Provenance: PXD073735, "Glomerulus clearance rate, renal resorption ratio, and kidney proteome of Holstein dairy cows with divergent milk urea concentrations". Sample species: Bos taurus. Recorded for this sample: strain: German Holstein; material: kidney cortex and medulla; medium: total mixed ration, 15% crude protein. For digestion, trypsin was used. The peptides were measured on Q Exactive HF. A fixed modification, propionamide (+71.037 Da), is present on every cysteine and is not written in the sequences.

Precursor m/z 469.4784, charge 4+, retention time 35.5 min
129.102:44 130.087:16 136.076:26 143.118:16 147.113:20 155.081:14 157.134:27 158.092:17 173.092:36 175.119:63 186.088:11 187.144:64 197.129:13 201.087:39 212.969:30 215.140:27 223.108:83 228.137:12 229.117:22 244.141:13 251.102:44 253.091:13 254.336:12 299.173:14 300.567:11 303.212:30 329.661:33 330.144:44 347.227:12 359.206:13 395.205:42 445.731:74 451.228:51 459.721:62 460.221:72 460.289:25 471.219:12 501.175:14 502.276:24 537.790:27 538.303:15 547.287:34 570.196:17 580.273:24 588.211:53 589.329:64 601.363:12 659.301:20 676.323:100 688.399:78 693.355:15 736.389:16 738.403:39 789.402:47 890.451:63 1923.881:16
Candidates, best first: {"TM[+15.9949]HDSVNALTLEDEKR": "99%"}
Elemental formula: C76H127N23O30S
Theoretical neutral mass: 1873.8840 Da
Matched intensity: 37%
Bond coverage: 10 of 15
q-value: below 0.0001
Protein match: VPS35 endosomal protein-sorting factor-like (VPS35L, A0ABI0NJF3)
Observed mass: 1873.884 Da
Matched peaks: 158.092 is y1-NH3 | 175.119 is y1 | 299.173 is int NAL | 303.212 is y2 | 329.661 is y5-H2O 2+ | 395.205 is y6 2+ | 445.731 is y7 2+ | 501.175 is b4 | 502.276 is y8 2+ | 537.790 is y9 2+ | 547.287 is y4 | 570.196 is b5-H2O | 588.211 is b5 | 659.301 is y5-NH3 | 676.323 is y5 | 789.402 is y6 | 890.451 is y7